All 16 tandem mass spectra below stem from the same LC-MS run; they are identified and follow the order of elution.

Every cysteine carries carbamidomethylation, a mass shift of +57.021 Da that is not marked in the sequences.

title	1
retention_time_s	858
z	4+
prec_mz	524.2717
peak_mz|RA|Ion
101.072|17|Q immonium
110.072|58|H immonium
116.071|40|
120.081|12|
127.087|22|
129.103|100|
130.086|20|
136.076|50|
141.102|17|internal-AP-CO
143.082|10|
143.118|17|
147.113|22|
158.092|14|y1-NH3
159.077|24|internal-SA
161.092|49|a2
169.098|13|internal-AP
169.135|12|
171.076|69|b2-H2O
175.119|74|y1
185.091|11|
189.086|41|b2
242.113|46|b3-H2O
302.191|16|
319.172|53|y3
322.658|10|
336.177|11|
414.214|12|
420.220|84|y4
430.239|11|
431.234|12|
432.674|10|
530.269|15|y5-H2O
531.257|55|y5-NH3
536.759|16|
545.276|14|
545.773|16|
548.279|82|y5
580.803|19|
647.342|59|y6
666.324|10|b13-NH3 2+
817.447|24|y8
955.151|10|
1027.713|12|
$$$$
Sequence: TSAPPHTDKQDVAVVQTSGR
Estimated probability: 0.90
Monoisotopic mass: 2093.0501 Da | Taxon: Phaeodactylum tricornutum

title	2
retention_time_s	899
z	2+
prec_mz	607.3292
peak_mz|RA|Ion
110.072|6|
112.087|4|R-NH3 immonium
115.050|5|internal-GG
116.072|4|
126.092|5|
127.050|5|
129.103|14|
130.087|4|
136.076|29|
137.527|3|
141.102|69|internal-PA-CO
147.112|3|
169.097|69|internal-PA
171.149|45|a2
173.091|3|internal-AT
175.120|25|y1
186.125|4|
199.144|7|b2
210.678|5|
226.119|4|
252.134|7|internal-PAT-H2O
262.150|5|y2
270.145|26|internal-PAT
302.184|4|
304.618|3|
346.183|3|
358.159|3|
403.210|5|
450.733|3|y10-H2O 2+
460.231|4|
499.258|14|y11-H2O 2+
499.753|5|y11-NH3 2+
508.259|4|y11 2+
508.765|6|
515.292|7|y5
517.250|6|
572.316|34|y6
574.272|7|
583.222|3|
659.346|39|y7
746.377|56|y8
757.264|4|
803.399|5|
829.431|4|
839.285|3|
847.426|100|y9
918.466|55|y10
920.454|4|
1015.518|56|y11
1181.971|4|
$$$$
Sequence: VVPATSSGGPVSR
Estimated probability: 0.99
Monoisotopic mass: 1212.6463 Da | Taxon: Phaeodactylum tricornutum

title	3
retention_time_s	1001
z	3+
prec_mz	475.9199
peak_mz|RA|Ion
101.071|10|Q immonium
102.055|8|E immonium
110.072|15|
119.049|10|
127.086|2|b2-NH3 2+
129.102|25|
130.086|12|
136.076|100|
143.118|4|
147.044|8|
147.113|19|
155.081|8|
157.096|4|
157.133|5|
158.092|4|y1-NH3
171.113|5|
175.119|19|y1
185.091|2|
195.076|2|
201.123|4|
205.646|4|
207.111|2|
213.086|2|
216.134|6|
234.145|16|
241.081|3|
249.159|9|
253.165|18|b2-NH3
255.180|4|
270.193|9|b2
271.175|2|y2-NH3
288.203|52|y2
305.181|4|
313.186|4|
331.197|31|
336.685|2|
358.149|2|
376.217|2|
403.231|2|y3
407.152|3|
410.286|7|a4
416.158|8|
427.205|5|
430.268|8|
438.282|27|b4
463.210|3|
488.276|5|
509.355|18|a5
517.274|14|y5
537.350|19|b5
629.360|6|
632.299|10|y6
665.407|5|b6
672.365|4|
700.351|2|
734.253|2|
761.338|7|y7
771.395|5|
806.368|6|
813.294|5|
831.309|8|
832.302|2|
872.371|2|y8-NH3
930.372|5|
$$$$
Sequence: IRPAVQEDGGDIR
Estimated probability: 0.99
Monoisotopic mass: 1424.7372 Da | Taxon: Phaeodactylum tricornutum

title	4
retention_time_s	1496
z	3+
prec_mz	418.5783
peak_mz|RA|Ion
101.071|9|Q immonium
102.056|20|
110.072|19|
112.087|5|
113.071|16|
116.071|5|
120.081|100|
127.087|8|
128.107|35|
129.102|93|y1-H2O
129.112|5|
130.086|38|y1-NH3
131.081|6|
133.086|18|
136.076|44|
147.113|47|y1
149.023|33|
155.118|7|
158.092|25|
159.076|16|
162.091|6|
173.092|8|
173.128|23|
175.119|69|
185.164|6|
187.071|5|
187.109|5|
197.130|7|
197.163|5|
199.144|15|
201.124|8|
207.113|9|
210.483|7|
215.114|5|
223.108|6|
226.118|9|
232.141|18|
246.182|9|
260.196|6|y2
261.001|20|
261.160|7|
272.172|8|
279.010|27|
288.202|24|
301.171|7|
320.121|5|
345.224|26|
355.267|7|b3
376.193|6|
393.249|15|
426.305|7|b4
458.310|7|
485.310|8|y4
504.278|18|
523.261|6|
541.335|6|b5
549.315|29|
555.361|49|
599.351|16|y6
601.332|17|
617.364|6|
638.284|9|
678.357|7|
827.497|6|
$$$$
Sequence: KLLADNGGPQIK
Estimated probability: 0.90
Monoisotopic mass: 1252.7139 Da | Taxon: Phaeodactylum tricornutum

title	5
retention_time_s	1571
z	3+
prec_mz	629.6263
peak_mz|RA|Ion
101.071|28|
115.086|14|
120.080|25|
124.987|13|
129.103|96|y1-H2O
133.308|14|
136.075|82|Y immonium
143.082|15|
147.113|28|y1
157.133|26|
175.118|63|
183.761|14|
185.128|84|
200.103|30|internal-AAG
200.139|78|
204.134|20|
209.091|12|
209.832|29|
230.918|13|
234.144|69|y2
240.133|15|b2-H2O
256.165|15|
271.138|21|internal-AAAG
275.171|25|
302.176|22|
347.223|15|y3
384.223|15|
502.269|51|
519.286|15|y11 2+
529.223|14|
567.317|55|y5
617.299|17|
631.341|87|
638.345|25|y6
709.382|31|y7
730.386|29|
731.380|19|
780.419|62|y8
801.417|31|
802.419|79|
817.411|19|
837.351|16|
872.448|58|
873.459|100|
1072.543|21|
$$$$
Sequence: EKGGTCCGSAVAAAGYISK
Estimated probability: 0.90
Monoisotopic mass: 1885.8662 Da | Taxon: Phaeodactylum tricornutum
Further peaks fit a co-eluting peptide: IAAQAALDQAGAR/2 at m/z 628.34, with y1 175.12, b2 185.13, b3 256.17, b4 384.22, y5 502.27, y6 617.30, y8 801.42

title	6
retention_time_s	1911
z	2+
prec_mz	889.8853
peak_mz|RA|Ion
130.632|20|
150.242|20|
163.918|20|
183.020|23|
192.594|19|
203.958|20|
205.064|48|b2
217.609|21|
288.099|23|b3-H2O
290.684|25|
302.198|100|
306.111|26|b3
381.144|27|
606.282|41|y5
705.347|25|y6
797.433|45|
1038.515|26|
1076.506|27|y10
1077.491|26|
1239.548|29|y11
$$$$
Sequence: M(+15.99)GTSFYDNAAVSSEQR
Estimated probability: 0.90
Monoisotopic mass: 1777.7577 Da | Taxon: Phaeodactylum tricornutum

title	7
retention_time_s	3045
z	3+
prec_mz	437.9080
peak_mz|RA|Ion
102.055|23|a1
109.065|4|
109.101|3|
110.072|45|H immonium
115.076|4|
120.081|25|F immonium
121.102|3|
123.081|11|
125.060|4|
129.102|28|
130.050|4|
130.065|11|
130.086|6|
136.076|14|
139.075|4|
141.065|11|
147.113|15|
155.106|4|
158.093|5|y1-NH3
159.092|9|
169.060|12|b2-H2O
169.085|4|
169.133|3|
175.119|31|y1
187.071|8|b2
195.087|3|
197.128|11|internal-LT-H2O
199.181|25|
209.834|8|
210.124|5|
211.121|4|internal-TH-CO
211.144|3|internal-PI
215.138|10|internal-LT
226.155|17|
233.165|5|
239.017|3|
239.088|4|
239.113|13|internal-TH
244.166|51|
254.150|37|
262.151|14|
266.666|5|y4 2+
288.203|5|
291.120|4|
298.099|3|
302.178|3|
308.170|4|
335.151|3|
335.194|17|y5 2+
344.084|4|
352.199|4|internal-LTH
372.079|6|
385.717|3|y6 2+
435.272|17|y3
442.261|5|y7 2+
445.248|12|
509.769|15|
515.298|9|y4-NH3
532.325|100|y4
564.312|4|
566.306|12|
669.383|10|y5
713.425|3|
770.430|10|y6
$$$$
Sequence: EGEILTHPIFR
Estimated probability: 0.98
Monoisotopic mass: 1310.6983 Da | Taxon: Phaeodactylum tricornutum

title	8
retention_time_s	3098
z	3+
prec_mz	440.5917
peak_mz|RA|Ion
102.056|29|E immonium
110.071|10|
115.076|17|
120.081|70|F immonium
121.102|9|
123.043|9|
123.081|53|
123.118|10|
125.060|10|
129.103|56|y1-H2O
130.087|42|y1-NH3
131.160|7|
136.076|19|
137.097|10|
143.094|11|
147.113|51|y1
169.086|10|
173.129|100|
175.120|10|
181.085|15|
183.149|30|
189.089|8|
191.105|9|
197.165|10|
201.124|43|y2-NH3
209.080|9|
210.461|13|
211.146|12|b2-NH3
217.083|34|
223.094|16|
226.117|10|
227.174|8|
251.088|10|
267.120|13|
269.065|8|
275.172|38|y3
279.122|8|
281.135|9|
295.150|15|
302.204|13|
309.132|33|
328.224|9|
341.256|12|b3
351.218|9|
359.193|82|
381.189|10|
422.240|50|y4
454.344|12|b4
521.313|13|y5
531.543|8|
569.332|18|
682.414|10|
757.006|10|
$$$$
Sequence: KVLLESEVFGAK
Estimated probability: 0.99
Monoisotopic mass: 1318.7497 Da | Taxon: Phaeodactylum tricornutum

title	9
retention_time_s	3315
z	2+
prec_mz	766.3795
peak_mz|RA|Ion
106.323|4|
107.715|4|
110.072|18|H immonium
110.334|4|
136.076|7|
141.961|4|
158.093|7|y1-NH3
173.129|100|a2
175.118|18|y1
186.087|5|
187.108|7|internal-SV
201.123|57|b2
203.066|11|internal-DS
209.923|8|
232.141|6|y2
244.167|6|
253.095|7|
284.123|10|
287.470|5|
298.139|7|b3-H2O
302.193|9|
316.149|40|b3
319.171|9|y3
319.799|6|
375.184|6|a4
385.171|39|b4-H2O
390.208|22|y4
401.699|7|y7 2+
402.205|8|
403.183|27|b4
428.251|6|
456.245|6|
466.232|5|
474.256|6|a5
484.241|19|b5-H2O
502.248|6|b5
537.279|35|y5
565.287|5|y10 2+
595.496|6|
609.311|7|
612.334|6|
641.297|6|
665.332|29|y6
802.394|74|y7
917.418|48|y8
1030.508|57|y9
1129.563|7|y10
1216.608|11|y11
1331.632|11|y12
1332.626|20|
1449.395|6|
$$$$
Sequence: SLDSVLDHQFASGR
Estimated probability: 0.99
Monoisotopic mass: 1530.7427 Da | Taxon: Phaeodactylum tricornutum

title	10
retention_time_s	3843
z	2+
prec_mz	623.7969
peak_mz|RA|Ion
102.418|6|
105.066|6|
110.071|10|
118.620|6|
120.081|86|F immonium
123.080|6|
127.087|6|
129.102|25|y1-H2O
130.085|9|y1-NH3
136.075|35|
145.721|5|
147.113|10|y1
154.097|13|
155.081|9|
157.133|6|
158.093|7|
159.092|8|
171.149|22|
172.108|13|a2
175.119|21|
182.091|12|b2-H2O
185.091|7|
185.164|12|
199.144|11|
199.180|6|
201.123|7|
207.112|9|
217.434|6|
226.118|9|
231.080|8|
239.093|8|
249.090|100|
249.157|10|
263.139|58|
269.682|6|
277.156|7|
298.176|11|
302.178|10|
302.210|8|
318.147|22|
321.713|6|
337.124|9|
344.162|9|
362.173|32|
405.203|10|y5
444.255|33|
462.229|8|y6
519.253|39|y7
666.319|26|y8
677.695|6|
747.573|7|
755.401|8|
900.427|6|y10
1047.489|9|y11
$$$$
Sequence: QAFSFFGGGGGSK
Estimated probability: 0.99
Monoisotopic mass: 1245.5778 Da | Taxon: Phaeodactylum tricornutum

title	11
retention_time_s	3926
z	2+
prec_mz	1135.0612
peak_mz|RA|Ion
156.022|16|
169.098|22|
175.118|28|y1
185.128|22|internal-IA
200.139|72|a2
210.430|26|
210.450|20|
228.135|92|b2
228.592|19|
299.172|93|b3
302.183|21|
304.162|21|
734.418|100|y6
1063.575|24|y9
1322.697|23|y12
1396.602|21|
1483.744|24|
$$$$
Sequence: NIAVSSGSACTSASLEPSYVLR
Estimated probability: 0.90
Monoisotopic mass: 2268.1056 Da | Taxon: Phaeodactylum tricornutum

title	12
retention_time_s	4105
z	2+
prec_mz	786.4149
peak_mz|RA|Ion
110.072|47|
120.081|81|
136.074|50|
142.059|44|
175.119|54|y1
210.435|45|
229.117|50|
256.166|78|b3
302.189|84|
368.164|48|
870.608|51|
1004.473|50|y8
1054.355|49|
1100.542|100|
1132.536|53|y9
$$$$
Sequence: AALALQANELELCR
Estimated probability: 0.90
Monoisotopic mass: 1570.8137 Da | Taxon: Phaeodactylum tricornutum

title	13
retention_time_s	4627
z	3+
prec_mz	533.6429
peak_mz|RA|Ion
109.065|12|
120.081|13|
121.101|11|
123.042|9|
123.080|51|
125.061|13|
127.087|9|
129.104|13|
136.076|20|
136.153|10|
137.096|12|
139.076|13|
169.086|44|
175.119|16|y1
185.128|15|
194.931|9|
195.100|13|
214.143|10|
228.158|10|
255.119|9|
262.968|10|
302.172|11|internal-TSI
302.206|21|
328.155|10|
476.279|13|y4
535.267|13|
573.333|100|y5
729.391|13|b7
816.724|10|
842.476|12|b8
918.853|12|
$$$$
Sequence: SGELKDVLAIPTSIR
Estimated probability: 0.90
Monoisotopic mass: 1597.9039 Da | Taxon: Phaeodactylum tricornutum

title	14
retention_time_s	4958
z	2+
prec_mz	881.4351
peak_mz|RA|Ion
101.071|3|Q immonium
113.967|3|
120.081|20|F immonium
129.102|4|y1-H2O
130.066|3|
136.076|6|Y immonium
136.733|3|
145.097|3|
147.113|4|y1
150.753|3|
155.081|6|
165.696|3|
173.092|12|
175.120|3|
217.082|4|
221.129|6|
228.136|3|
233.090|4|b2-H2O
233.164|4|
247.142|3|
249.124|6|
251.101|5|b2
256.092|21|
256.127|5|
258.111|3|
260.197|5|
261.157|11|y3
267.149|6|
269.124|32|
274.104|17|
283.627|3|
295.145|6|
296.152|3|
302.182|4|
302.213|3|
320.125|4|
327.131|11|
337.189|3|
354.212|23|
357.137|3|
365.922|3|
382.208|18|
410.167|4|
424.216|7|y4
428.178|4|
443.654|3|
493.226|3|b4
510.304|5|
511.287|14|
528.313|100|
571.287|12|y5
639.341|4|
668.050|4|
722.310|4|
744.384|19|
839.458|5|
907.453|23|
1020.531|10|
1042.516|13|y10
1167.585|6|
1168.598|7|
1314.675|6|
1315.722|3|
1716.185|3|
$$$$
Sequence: YSIEQVGVTVDFYGGK
Estimated probability: 0.90
Monoisotopic mass: 1760.8621 Da | Taxon: Phaeodactylum tricornutum

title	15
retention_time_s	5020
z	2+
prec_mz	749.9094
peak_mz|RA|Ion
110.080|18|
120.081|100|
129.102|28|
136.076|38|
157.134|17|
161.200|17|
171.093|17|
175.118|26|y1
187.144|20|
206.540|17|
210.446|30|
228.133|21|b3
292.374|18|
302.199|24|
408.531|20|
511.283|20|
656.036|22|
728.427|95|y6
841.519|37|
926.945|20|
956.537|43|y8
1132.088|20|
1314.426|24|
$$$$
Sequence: LGGESVDLPLLTER
Estimated probability: 0.90
Monoisotopic mass: 1497.8039 Da | Taxon: Phaeodactylum tricornutum

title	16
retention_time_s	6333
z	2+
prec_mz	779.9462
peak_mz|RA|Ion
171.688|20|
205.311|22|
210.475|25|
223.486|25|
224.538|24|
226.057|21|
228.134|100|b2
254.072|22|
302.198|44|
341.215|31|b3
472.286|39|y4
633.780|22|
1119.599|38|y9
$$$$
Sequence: LNLVYEELLPSIR
Estimated probability: 0.90
Monoisotopic mass: 1557.8766 Da | Taxon: Phaeodactylum tricornutum

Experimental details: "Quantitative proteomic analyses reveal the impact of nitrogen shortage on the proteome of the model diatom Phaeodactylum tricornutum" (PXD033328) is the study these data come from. Species of origin: Phaeodactylum tricornutum. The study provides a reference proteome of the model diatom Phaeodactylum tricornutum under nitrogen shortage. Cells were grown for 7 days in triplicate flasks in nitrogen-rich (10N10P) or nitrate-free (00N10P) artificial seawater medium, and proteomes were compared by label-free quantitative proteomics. 20 µg protein stacked in NuPAGE gel, in-gel trypsin digestion, tip-based strong cation exchange into 4 fractions, C18 desalting; nanoLC (Reprosil C18, 140 min gradient) on Q Exactive HF, data-dependent MS/MS. Sample details: strain: Pt1 CCMP2561; material: cells; time: 7 days. The sample was digested using trypsin. Which instrument and fragmentation? Q Exactive HF and HCD.